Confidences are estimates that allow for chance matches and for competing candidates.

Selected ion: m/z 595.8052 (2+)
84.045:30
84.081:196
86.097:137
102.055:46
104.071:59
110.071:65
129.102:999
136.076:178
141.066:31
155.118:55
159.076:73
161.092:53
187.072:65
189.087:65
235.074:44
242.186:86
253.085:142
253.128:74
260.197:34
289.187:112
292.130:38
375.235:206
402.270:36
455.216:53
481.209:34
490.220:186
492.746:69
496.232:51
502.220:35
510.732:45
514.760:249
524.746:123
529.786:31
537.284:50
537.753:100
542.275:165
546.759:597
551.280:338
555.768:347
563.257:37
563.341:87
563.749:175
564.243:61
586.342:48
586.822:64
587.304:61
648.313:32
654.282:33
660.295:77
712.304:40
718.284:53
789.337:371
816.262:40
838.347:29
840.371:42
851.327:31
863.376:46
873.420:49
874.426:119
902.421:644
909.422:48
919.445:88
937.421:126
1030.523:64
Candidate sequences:
1) REASSEELKAA - 0.99
Chemical formula: C48H83N15O20 | Theoretical neutral mass: 1189.5939 Da | Error: +1.7 ppm | Protein match: DnaJ homolog subfamily C member 11 (DNAJC11, Q9NVH1) | Protein positions: 23-33 | Stretches of unproven order: R1-E6
Peaks accounted for:
84.045:30 imm E-H2O
84.081:196 imm K-NH3
86.097:137 imm L/I
102.055:46 imm E
104.071:59 ?
110.071:65 ?
129.102:999 ?
136.076:178 ?
141.066:31 ?
155.118:55 ?
159.076:73 ?
161.092:53 y2
187.072:65 ?
189.087:65 ?
235.074:44 ?
242.186:86 ?
253.085:142 ?
253.128:74 ?
260.197:34 ?
289.187:112 y3
292.130:38 ?
375.235:206 ?
402.270:36 y4
455.216:53 ?
481.209:34 ?
490.220:186 ?
492.746:69 ?
496.232:51 ?
502.220:35 ?
510.732:45 ?
514.760:249 ?
524.746:123 ?
529.786:31 ?
537.284:50 ?
537.753:100 ?
542.275:165 b10-H2O²⁺
546.759:597 ?
551.280:338 b10²⁺
555.768:347 ?
563.257:37 ?
563.341:87 ?
563.749:175 ?
564.243:61 ?
586.342:48 ?
586.822:64 ?
587.304:61 ?
648.313:32 ?
654.282:33 ?
660.295:77 b6
712.304:40 ?
718.284:53 ?
789.337:371 b7
816.262:40 ?
838.347:29 ?
840.371:42 ?
851.327:31 ?
863.376:46 ?
873.420:49 ?
874.426:119 a8
902.421:644 b8
909.422:48 ?
919.445:88 ?
937.421:126 ?
1030.523:64 b9

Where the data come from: Organism: Homo sapiens. Recorded for this sample: strain: HMy2.C1R transfected with HLA-B*40:02; material: B lymphoblastoid cells; extract: HLA class I-bound peptides (W6/32 immunoaffinity, acid elution). Was there a digestion step? No, the peptides were measured without protease treatment. Tandem mass spectra were obtained on Q Exactive by means of HCD fragmentation.